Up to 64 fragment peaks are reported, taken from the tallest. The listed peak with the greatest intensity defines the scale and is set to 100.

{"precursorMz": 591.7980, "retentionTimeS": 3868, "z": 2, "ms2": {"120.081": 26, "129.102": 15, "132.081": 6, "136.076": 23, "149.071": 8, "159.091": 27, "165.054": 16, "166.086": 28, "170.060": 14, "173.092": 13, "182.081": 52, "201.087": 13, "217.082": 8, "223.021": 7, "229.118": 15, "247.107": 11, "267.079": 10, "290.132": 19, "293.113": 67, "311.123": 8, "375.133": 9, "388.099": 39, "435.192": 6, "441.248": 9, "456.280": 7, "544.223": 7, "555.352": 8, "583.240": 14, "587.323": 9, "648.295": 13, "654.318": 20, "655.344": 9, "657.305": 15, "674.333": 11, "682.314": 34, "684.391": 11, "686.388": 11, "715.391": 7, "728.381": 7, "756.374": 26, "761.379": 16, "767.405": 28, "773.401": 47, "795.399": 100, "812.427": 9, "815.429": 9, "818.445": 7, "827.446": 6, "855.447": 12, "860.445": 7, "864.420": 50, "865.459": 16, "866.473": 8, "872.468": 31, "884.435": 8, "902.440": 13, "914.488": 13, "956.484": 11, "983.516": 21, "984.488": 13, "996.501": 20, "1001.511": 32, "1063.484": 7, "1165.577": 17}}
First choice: WMDKLVVEY (99%)
Mods: none
Elemental formula: C56H83N11O15S
Error: +2.0 ppm
Intensity explained: 37%
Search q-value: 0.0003
Taxon: Homo sapiens
Precursor neutral mass: 1181.581 Da
Peak annotations:
ion	m/z
immonium Y	136.076
immonium W	159.091
y1	182.081
a2	290.132
y2-H2O	293.113
y2	311.123
internal DKLV	456.280
b4-NH3	544.223
b5-NH3	657.305
b5	674.333
b6-NH3	756.374
b6	773.401
b7-NH3	855.447
y7	865.459
b7	872.468
b8-NH3	984.488
y8	996.501
b8	1001.511

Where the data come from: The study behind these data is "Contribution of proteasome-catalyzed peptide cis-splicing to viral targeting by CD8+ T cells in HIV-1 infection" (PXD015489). Taxonomy: Homo sapiens. Recorded for this sample: strain: C8166; material: T cell line cells; treatment: uninfected; extract: HLA class I-bound peptides (W6/32 immunoprecipitation). The workflow contained no protease digestion step. Instrument for these spectra: Orbitrap Fusion Lumos.